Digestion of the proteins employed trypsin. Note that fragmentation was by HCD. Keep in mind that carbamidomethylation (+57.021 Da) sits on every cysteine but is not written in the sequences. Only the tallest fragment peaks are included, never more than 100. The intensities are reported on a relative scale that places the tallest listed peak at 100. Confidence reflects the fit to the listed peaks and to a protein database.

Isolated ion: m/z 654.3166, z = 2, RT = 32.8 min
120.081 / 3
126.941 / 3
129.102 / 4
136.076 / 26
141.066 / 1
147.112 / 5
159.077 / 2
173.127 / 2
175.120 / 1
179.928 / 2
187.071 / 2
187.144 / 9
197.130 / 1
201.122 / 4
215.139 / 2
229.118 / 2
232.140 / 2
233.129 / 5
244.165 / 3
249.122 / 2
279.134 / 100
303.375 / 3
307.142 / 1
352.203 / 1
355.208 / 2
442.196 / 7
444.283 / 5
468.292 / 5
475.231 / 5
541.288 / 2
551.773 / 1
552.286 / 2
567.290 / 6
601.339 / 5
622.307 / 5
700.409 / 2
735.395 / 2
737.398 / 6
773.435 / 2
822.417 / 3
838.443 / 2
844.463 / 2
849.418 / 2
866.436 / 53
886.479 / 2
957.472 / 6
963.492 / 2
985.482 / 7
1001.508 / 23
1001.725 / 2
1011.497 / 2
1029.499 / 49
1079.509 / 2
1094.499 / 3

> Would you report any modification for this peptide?
No.

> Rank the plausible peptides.
TPRPDLGEYPY (confidence 98%)

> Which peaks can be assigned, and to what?
m/z 136.076: immonium Y
m/z 159.077: int(GE-28)
m/z 187.071: int(GE)
m/z 201.122: int(DL-28)
m/z 229.118: int(DL)
m/z 279.134: y2
m/z 355.208: b3
m/z 442.196: y3
m/z 567.290: b5
m/z 737.398: b7
m/z 838.443: a8
m/z 866.436: b8
m/z 1001.508: a9
m/z 1011.497: b9-18
m/z 1029.499: b9